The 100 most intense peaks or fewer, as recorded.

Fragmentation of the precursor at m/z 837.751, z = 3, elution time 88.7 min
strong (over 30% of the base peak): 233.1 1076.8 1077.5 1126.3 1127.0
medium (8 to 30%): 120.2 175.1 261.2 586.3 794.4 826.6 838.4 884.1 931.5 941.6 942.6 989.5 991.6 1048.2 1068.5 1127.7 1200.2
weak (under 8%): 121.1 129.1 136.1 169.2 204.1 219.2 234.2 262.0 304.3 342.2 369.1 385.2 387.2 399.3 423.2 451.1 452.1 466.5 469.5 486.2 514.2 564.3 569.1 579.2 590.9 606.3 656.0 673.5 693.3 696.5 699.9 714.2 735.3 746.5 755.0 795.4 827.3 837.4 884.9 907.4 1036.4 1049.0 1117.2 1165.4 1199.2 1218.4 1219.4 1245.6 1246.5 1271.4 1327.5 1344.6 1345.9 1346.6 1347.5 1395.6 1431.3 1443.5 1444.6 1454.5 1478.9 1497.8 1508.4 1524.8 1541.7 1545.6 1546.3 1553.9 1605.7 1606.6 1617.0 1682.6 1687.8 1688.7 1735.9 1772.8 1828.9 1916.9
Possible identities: {"IFVGNVDDRTTQEEITELFER": 0.99}
PTMs: none; Elemental formula: C109H171N29O39; Calculated monoisotopic mass: 2510.2289 Da; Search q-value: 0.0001; Observed mass: 2510.231 Da; Stretches of unproven order: I1-F2, N5-V6, R9-Q12
Fragment assignments:
| m/z | ion |
|---|---|
| 1126.3 | y19(2+) |
| 1076.8 | y18(2+) |
| 233.1 | a2 |
| 261.2 | b2 |
| 884.1 | y14(2+) |
| 941.6 | y15(2+) |
| 826.6 | y13(2+) |
| 1048.2 | y17(2+) |
| 175.1 | y1 |
| 794.4 | y6 |
| 120.2 | imm. F |
| 1165.4 | y9 |
| 564.3 | y4 |
| 907.4 | y7 |
| 1036.4 | y8 |
| 795.4 | y6 iso1 |
| 693.3 | y5 |
| 451.1 | y3 |
| 304.3 | y2 |
| 514.2 | b5-NH3 |
| 399.3 | b4-H2O |
| 342.2 | b3-H2O |
| 1346.6 | b12 |
| 1347.5 | b12 iso1 |

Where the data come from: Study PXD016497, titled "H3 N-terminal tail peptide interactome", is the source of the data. Sample origin: Xenopus laevis. The sample was digested using trypsin. Acquired on Orbitrap Fusion with HCD. Expect fragment mass errors of up to 0.5 m/z.